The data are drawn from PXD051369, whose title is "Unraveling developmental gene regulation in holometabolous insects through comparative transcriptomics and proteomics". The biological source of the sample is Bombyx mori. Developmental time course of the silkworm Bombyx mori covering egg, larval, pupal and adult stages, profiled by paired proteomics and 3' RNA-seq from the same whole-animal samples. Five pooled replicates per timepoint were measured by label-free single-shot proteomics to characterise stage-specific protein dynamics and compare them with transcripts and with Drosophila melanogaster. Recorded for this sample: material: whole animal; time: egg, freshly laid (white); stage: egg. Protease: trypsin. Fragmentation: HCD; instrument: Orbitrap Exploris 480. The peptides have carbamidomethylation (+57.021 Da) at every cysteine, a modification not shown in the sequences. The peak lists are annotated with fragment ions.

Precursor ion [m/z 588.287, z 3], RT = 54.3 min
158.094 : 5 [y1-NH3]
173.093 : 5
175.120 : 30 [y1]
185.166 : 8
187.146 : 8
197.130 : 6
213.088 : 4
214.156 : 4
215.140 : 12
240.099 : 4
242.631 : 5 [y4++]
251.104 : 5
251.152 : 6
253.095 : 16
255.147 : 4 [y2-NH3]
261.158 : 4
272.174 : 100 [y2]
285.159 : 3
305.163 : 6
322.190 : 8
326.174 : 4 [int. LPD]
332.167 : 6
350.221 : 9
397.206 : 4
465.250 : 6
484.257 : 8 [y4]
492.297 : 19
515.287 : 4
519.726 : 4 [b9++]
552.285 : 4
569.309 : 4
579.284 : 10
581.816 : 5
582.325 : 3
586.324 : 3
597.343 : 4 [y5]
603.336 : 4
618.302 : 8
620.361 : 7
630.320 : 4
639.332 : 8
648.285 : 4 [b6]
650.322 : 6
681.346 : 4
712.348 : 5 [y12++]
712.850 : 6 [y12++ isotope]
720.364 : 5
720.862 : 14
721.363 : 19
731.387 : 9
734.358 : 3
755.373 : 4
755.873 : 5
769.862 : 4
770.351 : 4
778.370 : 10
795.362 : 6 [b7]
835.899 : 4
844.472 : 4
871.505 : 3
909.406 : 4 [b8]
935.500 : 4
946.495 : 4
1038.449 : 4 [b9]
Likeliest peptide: NPQHGNFNEQLPDPR
Confidence: 90%
Bond coverage: 9 of 14; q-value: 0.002; Neutral mass: 1761.839 Da; Peptide ends: one end was not made by the enzyme